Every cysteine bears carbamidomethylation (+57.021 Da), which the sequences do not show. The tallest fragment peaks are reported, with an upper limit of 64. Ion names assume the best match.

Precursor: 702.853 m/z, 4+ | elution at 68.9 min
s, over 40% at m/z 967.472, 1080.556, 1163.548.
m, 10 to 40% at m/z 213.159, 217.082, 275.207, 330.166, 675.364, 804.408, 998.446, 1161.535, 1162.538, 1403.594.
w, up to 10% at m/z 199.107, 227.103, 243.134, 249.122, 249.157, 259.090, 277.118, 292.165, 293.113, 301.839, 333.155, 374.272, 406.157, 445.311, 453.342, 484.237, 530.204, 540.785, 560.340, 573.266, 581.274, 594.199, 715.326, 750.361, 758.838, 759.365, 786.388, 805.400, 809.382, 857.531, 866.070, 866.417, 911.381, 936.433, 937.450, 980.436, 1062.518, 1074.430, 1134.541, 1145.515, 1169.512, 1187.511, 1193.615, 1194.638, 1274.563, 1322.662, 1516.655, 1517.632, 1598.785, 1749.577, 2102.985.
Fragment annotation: 213.159: b2, 217.082: int(SE), 243.134: int(EL), 249.122: int(FE-CO), 259.090: int(EE), 275.207: y2, 277.118: int(FE), 292.165: int(YK), 293.113: int(YE), 330.166: int(SEL), 374.272: y3, 406.157: int(FEE), 445.311: y4, 484.237: y8++, 540.785: y9++, 560.340: y5, 675.364: y6, 786.388: y7-H2O, 804.408: y7, 866.070: y21+++, 967.472: y8, 1080.556: y9, 1322.662: y11, 1598.785: y13
Call: LVSELYKETM(+15.99)FEELLYEDDAVKK, high
Chemical formula: C127H198N26O43S
Explained intensity: 56%
Source protein: dynamin GTPase (SMACR_08468, A0A8S8ZH50)
Position in protein: 757-779
Organism: Sordaria macrospora
Precursor neutral mass: 2807.383 Da

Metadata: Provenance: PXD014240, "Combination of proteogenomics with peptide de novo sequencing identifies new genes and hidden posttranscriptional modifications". This sample is of Sordaria macrospora origin. Cleaved with trypsin.